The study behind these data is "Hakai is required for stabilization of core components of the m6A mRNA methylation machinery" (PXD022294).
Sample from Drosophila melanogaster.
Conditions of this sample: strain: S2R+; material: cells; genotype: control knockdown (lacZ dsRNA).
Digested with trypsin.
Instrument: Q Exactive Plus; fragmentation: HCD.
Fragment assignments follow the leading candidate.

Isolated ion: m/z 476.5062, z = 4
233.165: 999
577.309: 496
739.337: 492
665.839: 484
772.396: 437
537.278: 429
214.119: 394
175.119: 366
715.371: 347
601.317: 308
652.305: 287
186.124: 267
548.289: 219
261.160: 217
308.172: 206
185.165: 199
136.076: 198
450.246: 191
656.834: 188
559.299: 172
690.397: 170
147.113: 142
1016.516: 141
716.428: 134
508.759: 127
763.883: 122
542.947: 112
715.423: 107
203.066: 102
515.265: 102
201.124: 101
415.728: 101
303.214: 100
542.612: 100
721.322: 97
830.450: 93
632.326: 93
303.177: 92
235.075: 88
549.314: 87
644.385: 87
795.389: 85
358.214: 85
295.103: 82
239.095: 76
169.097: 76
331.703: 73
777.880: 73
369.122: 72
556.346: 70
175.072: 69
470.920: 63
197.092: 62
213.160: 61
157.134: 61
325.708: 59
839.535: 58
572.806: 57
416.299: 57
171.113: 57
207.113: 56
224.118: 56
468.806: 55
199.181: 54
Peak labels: {"175.119": "y1", "185.165": "internal-IV-CO", "186.124": "internal-GK", "213.160": "internal-IV", "214.119": "internal-VN", "233.165": "a2", "261.160": "b2", "303.214": "y2", "358.214": "y6++", "415.728": "y7++", "416.299": "y3", "508.759": "y9++", "515.265": "y14+++", "548.289": "y15+++", "572.806": "y10++", "601.317": "y11++", "644.385": "y5", "656.834": "y12-H2O++", "665.839": "y12++", "715.371": "y13++", "715.423": "y6", "763.883": "y14-NH3++", "772.396": "y14++", "830.450": "y7", "1016.516": "y9"}
Likeliest peptide: FIVNVEGKGEN(+0.98)ANNIKR
ID confidence: 0.99
Other contenders: n/a
Formula: C82H135N25O27
Calculated mass: 1901.9959 Da
Precursor error: -0.1 ppm
Backbone bonds with an ion: 13 of 16
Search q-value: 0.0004
Source protein: Leucine-rich PPR motif-containing protein, mitochondrial (bsf, Q9VJ86)
Residues: 663-679
Neutral mass: 1901.996 Da